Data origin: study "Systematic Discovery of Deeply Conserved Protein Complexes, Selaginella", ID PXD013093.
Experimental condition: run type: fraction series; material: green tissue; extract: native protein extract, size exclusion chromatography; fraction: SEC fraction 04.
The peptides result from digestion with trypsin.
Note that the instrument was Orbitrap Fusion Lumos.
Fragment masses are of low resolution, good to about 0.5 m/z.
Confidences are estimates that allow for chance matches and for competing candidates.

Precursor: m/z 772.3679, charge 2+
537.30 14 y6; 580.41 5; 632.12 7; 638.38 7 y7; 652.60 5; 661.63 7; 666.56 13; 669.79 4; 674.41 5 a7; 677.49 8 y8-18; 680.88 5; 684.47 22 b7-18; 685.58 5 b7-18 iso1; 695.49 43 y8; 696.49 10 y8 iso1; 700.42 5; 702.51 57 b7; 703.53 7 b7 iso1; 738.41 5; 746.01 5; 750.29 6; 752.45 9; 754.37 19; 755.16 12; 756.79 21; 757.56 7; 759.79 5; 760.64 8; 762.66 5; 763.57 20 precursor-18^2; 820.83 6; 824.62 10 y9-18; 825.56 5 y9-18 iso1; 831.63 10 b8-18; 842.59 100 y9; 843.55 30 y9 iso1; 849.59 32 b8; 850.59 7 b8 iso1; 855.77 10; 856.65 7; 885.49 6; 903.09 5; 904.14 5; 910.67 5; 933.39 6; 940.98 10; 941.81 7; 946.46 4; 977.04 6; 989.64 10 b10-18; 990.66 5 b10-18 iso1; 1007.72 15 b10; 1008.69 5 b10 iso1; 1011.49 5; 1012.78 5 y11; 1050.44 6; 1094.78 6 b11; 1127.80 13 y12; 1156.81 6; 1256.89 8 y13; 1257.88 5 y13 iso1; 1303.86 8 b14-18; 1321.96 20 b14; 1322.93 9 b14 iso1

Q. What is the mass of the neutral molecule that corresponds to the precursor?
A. M = (m/z − 1.00728) × 2 = 1542.721 Da.

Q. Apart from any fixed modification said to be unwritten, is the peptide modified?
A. Negative.

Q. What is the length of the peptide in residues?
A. A total of 16 residues.

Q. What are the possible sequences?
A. STVEDGIFGTSGGIGF
Estimated confidence: firm
Other possibilities: n/a

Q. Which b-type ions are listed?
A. b7, b8, b10, b11 and b14.

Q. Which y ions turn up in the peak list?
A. y6, y7, y8, y9, y11, y12 and y13.

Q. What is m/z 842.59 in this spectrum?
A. m/z 842.59 is due to y9, that is, the last 9 residues (FGTSGGIGF), charge 1+.